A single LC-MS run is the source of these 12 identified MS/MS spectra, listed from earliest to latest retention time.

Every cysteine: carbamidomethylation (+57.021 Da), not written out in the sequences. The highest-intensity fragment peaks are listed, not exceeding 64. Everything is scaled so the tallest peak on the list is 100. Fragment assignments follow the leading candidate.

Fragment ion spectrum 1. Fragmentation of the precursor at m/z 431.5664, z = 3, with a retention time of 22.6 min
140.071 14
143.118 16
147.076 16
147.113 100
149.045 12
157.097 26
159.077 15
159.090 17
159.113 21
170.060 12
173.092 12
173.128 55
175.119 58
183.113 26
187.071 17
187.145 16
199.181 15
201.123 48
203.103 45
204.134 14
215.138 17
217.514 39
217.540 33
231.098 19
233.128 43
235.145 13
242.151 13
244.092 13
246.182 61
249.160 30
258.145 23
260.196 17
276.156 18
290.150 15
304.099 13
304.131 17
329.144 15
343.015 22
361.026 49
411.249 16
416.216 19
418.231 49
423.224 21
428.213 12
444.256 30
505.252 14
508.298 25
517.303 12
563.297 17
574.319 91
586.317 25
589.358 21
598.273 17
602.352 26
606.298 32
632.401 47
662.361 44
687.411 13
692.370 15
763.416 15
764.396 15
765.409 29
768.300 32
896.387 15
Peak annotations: 147.113 -> y1, 246.182 -> y2, 418.231 -> y4, 517.303 -> y5, 574.319 -> y6, 687.411 -> y7, 606.298 -> b5, 242.151 -> int. ALG, 329.144 -> int. GVGD, 428.213 -> int. NEAL
Suggested sequence: YKNEALGVGDVK
Assignment confidence: very high, 99%
Modifications: none; Molecular formula: C57H93N15O19; Calculated monoisotopic mass: 1291.6772 Da; Bond coverage: 6 of 11

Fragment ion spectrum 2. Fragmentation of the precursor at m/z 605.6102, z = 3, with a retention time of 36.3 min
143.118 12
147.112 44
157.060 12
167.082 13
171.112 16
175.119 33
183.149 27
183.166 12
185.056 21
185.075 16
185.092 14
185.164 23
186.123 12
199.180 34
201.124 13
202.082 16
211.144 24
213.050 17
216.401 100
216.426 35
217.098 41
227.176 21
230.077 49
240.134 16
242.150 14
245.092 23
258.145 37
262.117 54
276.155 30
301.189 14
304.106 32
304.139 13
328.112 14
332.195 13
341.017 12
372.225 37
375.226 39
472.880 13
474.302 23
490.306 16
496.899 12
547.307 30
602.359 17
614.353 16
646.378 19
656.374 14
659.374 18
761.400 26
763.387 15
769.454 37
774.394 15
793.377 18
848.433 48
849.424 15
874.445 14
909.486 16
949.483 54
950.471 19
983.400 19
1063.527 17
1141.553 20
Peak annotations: 147.112 -> y1, 276.155 -> y2, 375.226 -> y3, 659.374 -> y6, 774.394 -> y7, 1141.553 -> y10, 793.377 -> y14 2+, 230.077 -> b2, 258.145 -> y2-H2O, 213.050 -> b2-NH3, 202.082 -> a2
Suggested sequence: NDGNCIHMVDNGIVEK
Assignment confidence: high, 90%
Modifications: only the fixed ones; Molecular formula: C73H119N23O27S2; Calculated monoisotopic mass: 1813.8087 Da; Bond coverage: 7 of 15
Probable co-eluting peptide: FNTSDVSAIEK [z=2] - 262.117 -> b2, 547.307 -> y5, 646.378 -> y6, 761.400 -> y7, 848.433 -> y8, 949.483 -> y9, 1063.527 -> y10

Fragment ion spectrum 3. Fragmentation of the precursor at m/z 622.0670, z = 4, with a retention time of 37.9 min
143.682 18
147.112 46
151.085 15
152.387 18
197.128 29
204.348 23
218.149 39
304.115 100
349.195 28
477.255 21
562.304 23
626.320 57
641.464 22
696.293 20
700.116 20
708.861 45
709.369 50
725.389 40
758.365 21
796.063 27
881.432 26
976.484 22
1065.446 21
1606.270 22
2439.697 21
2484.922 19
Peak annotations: 147.112 -> y1, 218.149 -> y2, 349.195 -> y3, 477.255 -> y4, 976.484 -> y9, 708.861 -> y13 2+, 796.063 -> y22 3+, 197.128 -> b2, 626.320 -> b6, 725.389 -> b7, 709.369 -> y13 2+ isotope
Suggested sequence: VPGRDTVTQDNGIRPSSLDQMAK
Assignment confidence: high, 90%
Modifications: none; Molecular formula: C102H173N33O37S; Calculated monoisotopic mass: 2484.2391 Da; Bond coverage: 10 of 22

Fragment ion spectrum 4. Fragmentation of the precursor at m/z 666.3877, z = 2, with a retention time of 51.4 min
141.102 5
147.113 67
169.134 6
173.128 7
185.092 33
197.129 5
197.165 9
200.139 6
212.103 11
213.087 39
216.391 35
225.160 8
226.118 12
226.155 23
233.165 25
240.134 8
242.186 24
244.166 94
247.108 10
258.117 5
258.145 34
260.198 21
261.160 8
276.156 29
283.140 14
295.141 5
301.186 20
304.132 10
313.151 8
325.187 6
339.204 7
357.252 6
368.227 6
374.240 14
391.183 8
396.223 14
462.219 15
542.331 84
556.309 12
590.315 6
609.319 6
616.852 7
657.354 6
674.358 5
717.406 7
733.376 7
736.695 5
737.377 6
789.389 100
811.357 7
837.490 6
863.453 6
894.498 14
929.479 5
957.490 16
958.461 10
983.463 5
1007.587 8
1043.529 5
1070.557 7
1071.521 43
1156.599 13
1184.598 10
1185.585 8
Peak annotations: 147.113 -> y1, 301.186 -> y3, 556.309 -> y6, 837.490 -> y9, 894.498 -> y10, 1007.587 -> y11, 616.852 -> y13 2+, 197.129 -> b2, 325.187 -> b3, 169.134 -> a2
Suggested sequence: VPQLGPLAPSAPGK
Assignment confidence: high, 85%
Modifications: none; Molecular formula: C61H102N16O17; Calculated monoisotopic mass: 1330.7609 Da; Bond coverage: 8 of 13

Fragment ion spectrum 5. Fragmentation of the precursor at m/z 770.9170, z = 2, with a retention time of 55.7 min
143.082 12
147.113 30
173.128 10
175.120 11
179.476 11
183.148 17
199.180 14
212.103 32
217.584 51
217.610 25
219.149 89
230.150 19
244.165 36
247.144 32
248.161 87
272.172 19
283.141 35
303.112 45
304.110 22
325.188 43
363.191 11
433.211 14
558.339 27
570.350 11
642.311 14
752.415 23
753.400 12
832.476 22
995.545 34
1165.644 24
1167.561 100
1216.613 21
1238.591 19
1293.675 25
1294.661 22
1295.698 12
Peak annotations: 147.113 -> y1, 248.161 -> y2, 363.191 -> y3, 832.476 -> y7, 995.545 -> y8, 1165.644 -> y10, 247.144 -> b2, 433.211 -> b4, 1293.675 -> b11, 230.150 -> y2-H2O, 219.149 -> a2
Suggested sequence: FVEGLYKVELDTK
Assignment confidence: very high, 99%
Modifications: none; Molecular formula: C72H113N15O22; Calculated monoisotopic mass: 1539.8185 Da; Bond coverage: 8 of 12

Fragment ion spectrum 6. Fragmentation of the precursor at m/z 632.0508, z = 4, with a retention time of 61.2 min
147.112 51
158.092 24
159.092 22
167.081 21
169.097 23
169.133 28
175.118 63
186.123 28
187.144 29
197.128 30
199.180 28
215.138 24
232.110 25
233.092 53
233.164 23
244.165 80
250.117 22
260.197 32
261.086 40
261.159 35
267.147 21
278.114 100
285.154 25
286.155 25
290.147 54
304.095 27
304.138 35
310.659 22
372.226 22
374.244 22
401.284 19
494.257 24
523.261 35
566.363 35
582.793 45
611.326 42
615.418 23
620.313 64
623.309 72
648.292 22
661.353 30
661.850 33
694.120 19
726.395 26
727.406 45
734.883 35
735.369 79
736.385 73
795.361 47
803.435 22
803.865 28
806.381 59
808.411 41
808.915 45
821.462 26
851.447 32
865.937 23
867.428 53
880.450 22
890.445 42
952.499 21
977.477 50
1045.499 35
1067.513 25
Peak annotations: 175.118 -> y1, 290.147 -> y2, 648.292 -> y6, 795.361 -> y7, 1045.499 -> y9, 523.261 -> y9 2+, 803.865 -> y14 2+, 806.381 -> b8, 158.092 -> y1-NH3, 890.445 -> y8-H2O
Suggested sequence: GHESPINAICVNSTHIFTAADDR
Assignment confidence: high, 90%
Modifications: only the fixed ones; Molecular formula: C106H165N33O37S; Calculated monoisotopic mass: 2524.1765 Da; Bond coverage: 7 of 22

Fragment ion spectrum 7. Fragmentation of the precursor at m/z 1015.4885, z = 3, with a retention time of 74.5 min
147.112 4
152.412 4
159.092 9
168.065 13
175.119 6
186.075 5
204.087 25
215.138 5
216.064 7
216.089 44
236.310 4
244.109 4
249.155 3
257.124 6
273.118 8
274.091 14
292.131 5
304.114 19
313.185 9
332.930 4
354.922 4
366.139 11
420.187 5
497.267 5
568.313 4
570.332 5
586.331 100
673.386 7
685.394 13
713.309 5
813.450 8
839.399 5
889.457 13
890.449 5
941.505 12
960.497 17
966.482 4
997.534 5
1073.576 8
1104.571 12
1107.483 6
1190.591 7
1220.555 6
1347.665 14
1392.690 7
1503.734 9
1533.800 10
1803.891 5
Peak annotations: 175.119 -> y1, 586.331 -> y6, 685.394 -> y7, 813.450 -> y8, 941.505 -> y9, 1104.571 -> y10, 1347.665 -> y12, 1107.483 -> b11, 1220.555 -> b12, 568.313 -> y6-H2O, 960.497 -> y18-H2O 2+, 1190.591 -> y23-NH3 2+, 215.138 -> int. IT, 244.109 -> int. GW, 257.124 -> int. QQ, 420.187 -> int. YQQ, 159.092 -> W immonium
Suggested sequence: VSITCSGSSNNIGSYAVGWYQQVPGSGLR
Assignment confidence: high, 90%
Modifications: only the fixed ones; Molecular formula: C131H202N38O44S; Calculated monoisotopic mass: 3043.4458 Da; Bond coverage: 9 of 28

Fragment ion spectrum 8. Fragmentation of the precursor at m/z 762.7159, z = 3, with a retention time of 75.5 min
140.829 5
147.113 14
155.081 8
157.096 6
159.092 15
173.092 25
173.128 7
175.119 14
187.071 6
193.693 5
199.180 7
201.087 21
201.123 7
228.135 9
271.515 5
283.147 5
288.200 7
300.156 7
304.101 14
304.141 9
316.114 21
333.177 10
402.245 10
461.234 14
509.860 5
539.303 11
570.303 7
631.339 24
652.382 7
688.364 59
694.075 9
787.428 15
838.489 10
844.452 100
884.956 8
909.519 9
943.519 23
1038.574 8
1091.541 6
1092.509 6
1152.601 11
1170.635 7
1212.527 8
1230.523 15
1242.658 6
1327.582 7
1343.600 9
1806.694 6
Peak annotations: 147.113 -> y1, 333.177 -> y3, 461.234 -> y4, 631.339 -> y6, 688.364 -> y7, 787.428 -> y8, 844.452 -> y9, 943.519 -> y10, 1170.635 -> y13, 1230.523 -> b15, 1343.600 -> b16, 1038.574 -> y11-H2O, 1212.527 -> b15-H2O, 157.096 -> int. VG, 187.071 -> int. GE, 228.135 -> int. NL, 159.092 -> W immonium
Suggested sequence: GGWGSGNLGAGMAGGLVGVGGIQGEK
Assignment confidence: high, 90%
Modifications: none; Molecular formula: C97H156N30O32S; Calculated monoisotopic mass: 2285.1223 Da; Bond coverage: 10 of 25
Probable co-eluting peptide: AEDMAELTCLNEASVLHNLR [z=3] - 175.119 -> y1, 201.087 -> b2, 288.200 -> y2, 316.114 -> b3, 402.245 -> y3, 539.303 -> y4, 652.382 -> y5, 838.489 -> y7, 909.519 -> y8, 1152.601 -> y10

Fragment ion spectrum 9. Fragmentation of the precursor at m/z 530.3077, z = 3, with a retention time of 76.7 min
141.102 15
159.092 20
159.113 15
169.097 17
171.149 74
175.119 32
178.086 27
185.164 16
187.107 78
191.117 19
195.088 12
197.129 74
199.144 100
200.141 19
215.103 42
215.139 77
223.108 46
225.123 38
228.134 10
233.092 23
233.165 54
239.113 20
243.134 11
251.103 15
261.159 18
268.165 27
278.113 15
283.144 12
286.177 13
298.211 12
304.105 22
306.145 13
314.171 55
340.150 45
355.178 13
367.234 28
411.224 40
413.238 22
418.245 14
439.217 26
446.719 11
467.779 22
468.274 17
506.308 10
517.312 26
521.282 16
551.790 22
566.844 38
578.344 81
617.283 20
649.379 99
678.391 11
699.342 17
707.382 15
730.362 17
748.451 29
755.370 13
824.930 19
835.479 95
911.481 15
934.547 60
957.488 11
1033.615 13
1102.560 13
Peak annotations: 261.159 -> y4 2+, 578.344 -> y5, 649.379 -> y6, 748.451 -> y7, 835.479 -> y8, 418.245 -> y8 2+, 934.547 -> y9, 467.779 -> y9 2+, 1033.615 -> y10, 517.312 -> y10 2+, 566.844 -> y11 2+, 243.134 -> b2, 225.123 -> b2-H2O, 340.150 -> b3-H2O, 439.217 -> b4-H2O, 215.139 -> a2, 228.134 -> int. VAG, 268.165 -> int. VVS-H2O, 286.177 -> int. VVS, 298.211 -> int. VVV, 314.171 -> int. DVV, 413.238 -> int. DVVV
Suggested sequence: ELDVVVVSVAGAFRK
Assignment confidence: very high, 99%
Modifications: none; Molecular formula: C72H121N19O21; Calculated monoisotopic mass: 1587.8984 Da; Bond coverage: 9 of 14

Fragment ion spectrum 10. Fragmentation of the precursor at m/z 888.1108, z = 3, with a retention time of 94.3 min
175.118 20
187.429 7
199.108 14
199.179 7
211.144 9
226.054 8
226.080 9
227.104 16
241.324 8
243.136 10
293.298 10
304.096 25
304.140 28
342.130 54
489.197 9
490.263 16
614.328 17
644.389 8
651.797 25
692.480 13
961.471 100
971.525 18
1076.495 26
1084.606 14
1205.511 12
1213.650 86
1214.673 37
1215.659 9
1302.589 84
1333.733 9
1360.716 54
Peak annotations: 175.118 -> y1, 490.263 -> y4, 961.471 -> y8, 1076.495 -> y9, 1302.589 -> y11, 651.797 -> y11 2+, 614.328 -> b6, 971.525 -> b9, 1084.606 -> b10, 1213.650 -> b11, 1360.716 -> b12, 199.108 -> int. PE-CO, 211.144 -> int. PL, 227.104 -> int. PE, 342.130 -> int. PED, 489.197 -> int. FPED
Suggested sequence: GETVARPLFLEFPEDPSTWTVDR
Assignment confidence: high, 90%
Modifications: none; Molecular formula: C121H180N30O38; Calculated monoisotopic mass: 2661.3075 Da; Bond coverage: 9 of 22

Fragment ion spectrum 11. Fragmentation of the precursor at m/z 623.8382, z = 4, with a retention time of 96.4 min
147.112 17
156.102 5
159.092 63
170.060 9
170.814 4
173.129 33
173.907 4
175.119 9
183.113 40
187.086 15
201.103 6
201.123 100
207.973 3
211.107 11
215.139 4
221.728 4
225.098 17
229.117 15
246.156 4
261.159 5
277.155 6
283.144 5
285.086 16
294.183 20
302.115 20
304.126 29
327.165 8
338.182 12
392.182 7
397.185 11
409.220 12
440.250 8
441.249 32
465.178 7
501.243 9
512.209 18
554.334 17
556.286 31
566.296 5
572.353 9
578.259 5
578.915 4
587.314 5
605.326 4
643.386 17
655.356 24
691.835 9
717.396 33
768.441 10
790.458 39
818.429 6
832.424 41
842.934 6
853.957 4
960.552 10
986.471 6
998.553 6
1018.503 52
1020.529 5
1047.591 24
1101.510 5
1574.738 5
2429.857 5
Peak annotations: 175.119 -> y1, 409.220 -> y3, 556.286 -> y4, 655.356 -> y5, 768.441 -> y6, 225.098 -> b2, 338.182 -> b3, 566.296 -> b5, 818.429 -> b15-H2O 2+
Suggested sequence: SHIEVYLRPLASEASAIVFFSR
Assignment confidence: high, 90%
Modifications: none; Molecular formula: C115H178N30O32; Calculated monoisotopic mass: 2491.3223 Da; Bond coverage: 8 of 21
Probable co-eluting peptide: EVWDYIFFK [z=2] - 147.112 -> y1, 229.117 -> b2, 294.183 -> y2, 441.249 -> y3, 554.334 -> y4, 717.396 -> y5, 832.424 -> y6, 1018.503 -> y7

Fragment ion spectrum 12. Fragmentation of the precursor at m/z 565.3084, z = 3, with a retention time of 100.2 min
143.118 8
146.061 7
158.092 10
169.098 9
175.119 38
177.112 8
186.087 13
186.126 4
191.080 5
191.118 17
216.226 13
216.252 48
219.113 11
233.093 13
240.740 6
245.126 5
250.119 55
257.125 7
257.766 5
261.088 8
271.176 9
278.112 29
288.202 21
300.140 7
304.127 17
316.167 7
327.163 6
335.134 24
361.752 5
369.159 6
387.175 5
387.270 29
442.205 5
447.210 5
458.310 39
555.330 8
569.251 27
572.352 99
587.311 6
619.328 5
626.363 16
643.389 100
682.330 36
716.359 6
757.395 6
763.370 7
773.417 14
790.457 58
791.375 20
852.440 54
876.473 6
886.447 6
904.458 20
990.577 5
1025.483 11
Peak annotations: 175.119 -> y1, 288.202 -> y2, 387.270 -> y3, 458.310 -> y4, 572.352 -> y5, 643.389 -> y6, 790.457 -> y7, 245.126 -> b2, 316.167 -> b3, 447.210 -> b4, 791.375 -> b8, 904.458 -> b9, 158.092 -> y1-NH3, 271.176 -> y2-NH3, 555.330 -> y5-NH3, 626.363 -> y6-NH3, 886.447 -> b9-H2O, 169.098 -> int. PA, 186.087 -> int. AN, 191.118 -> int. FA-CO, 219.113 -> int. FA, 257.125 -> int. ANA, 300.140 -> int. PAM
Suggested sequence: FPAMSLSGLFANAVLR
Assignment confidence: very high, 99%
Modifications: none; Molecular formula: C78H124N20O20S; Calculated monoisotopic mass: 1692.9021 Da; Bond coverage: 11 of 15
Probable co-eluting peptide: NYGLLSCFR [z=2] - 278.112 -> b2, 335.134 -> b3, 569.251 -> y4, 682.330 -> y5, 852.440 -> y7

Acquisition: Species of origin: Bos taurus. Sample conditions: material: anterior pituitary; treatment: high plane of nutrition; time: 21 weeks of age. Enzymatic digestion was performed using trypsin. Spectra were recorded on Q Exactive HF using HCD fragmentation.